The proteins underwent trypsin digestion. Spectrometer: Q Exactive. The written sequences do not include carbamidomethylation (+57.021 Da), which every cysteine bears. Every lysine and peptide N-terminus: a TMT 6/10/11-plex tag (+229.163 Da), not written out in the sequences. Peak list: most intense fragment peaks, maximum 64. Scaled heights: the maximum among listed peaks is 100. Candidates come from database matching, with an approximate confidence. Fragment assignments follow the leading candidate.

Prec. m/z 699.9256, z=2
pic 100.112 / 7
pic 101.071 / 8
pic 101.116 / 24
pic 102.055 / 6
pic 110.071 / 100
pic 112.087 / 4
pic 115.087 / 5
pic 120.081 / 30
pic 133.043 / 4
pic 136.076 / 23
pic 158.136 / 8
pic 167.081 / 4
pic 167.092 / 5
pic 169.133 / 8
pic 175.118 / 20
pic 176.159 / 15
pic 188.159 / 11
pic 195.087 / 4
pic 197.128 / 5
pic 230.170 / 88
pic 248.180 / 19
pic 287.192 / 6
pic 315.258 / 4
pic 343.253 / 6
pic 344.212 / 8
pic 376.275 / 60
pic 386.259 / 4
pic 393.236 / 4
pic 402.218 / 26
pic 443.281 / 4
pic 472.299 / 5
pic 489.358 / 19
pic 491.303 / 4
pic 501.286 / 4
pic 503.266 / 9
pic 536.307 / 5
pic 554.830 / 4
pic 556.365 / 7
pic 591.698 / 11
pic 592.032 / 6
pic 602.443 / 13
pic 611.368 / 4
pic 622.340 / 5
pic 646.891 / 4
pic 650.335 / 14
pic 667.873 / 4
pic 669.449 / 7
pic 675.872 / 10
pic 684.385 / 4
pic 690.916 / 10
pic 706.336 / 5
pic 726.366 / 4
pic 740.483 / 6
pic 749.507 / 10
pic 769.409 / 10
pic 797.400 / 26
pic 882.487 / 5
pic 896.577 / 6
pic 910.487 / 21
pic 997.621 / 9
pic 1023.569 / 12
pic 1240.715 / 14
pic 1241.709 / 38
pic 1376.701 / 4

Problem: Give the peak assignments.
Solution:
  376.275 y1 +K
  489.358 y2 +I
  602.443 y3 +I
  749.507 y4 +F
  896.577 y5 +F
  997.621 y6 +T
  287.192 b1 +G
  402.218 b2 +D
  503.266 b3 +T
  650.335 b4 +F
  797.400 b5 +F
  910.487 b6 +I
  1023.569 b7 +I
  622.340 a4
  769.409 a5
  882.487 a6
  690.916 prec-H2O++
  120.081 immonium F
  230.170 intact tag

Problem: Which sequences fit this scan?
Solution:
#1 GDTFFIIK, confident

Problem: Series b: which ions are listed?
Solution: b1, b2, b3, b4, b5, b6 and b7.